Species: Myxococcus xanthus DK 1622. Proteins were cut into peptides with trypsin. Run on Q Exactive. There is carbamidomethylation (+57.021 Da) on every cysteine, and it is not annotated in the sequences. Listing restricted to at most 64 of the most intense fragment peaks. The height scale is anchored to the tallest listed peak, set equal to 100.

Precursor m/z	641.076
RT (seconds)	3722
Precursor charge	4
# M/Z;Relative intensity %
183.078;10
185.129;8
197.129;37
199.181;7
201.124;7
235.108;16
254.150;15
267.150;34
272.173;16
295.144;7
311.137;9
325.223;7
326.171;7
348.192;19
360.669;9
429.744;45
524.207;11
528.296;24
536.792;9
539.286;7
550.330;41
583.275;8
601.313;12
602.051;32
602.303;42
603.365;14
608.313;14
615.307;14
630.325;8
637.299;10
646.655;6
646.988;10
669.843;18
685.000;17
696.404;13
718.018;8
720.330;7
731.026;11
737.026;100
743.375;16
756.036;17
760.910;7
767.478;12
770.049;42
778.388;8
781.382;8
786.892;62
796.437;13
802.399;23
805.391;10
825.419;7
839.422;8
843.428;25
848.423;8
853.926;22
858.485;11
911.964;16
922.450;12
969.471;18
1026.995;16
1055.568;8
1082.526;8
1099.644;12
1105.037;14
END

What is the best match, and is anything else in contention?
  GVPVGVN[+0.9840]DHLSFHEVDVGEELRR [0.95]

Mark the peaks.
VP internal = 197.129, LS internal = 201.124, SF internal = 235.108, b3 = 254.150, LSF internal = 348.192, y7++ = 429.744, y9++ = 536.792, PVGVN[+0.9840]D internal = 583.275, y10++ = 601.313, y21++++ = 602.051, y21++++ isotope = 602.303, y15+++ = 608.313, y16+++ = 646.655, y16+++ isotope = 646.988, y11++ = 669.843, y17+++ = 685.000, y18+++ = 718.018, y19+++ = 737.026, y12++ = 743.375, y20+++ = 770.049, y13-NH3++ = 778.388, y13++ = 786.892, y21+++ = 802.399, y14++ = 843.428, y7 = 858.485, y15++ = 911.964, y16++ = 969.471, y17++ = 1026.995, y19++ = 1105.037